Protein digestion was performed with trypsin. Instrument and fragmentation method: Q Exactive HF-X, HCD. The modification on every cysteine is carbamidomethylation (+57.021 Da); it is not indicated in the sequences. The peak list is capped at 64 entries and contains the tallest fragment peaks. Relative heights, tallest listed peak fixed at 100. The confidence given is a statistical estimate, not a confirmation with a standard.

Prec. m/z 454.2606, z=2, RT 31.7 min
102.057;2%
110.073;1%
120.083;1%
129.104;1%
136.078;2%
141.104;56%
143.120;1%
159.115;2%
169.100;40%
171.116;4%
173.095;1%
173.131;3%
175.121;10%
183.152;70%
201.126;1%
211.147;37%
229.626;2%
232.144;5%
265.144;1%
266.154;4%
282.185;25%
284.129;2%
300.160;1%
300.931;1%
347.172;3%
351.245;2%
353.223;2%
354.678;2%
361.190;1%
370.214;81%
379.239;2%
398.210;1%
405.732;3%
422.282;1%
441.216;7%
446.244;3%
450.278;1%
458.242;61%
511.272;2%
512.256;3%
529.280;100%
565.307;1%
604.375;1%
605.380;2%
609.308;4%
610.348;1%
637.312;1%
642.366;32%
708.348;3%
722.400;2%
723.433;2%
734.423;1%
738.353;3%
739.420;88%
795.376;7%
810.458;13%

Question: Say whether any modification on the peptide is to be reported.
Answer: No, there is none to report.

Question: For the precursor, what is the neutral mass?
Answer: 906.507 Da, from (m/z − 1.00728) × 2.

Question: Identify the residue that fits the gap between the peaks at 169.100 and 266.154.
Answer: For a gap of 97.054, the match is proline (P), with residue mass 97.053.

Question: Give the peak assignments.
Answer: 175.121 [y1], 361.190 [y3], 458.242 [y4], 229.626 [y4(2+)], 529.280 [y5], 265.144 [y5(2+)], 642.366 [y6], 739.420 [y7], 370.214 [y7(2+)], 810.458 [y8], 405.732 [y8(2+)], 169.100 [b2], 266.154 [b3], 379.239 [b4], 450.278 [b5], 441.216 [y4-NH3], 511.272 [y5-H2O], 512.256 [y5-NH3], 722.400 [y7-NH3], 141.104 [a2], 351.245 [a4], 422.282 [a5], 183.152 [int. PI-CO], 211.147 [int. PI], 282.185 [int. API], 284.129 [int. PGE], 353.223 [int. APIA], 565.307 [int. PIAPGE], 102.057 [imm(E)]

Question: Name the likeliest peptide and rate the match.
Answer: PAPIAPGER (almost certain)

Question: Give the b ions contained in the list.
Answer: b2, b3, b4 and b5.

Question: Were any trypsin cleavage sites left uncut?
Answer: No, none.